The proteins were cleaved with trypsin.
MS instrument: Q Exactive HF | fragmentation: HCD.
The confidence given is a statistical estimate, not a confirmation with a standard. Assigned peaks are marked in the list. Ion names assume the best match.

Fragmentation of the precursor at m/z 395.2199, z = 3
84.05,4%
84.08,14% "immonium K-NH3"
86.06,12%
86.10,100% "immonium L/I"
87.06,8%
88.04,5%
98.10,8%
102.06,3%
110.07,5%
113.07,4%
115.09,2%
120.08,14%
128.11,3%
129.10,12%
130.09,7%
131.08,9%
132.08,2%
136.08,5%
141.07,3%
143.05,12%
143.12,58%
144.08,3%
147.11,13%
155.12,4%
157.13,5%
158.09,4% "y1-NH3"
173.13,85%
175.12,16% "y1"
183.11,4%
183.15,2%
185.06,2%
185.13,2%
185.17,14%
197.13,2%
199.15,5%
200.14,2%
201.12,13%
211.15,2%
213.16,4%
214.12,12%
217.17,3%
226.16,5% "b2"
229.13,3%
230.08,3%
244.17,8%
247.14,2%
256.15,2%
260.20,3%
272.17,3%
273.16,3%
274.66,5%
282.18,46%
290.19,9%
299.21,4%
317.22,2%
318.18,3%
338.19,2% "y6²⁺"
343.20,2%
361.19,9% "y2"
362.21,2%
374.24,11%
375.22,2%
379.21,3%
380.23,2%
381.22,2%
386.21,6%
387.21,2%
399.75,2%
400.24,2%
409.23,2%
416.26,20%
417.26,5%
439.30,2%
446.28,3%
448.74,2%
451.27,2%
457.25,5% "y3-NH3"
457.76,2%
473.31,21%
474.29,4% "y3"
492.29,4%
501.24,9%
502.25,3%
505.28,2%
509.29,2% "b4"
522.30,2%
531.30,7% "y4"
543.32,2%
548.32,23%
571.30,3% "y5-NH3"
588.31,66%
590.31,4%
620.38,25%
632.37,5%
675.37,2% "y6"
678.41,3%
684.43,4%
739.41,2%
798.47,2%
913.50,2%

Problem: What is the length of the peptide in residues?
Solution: 10 residues.

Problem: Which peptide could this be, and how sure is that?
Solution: KPWPSGGLWR
Probability correct: 0.99

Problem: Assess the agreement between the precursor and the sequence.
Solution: Calculated m/z: 395.2172; error: +6.8 ppm.

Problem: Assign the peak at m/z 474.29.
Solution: The ion y3 gives the peak at m/z 474.29; it corresponds to the last 3 residues (LWR), charge 1+.

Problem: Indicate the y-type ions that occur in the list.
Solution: y1, y2, y3, y4 and y6.

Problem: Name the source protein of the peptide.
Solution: Papilin (PAPLN, O95428), residues 850 to 859.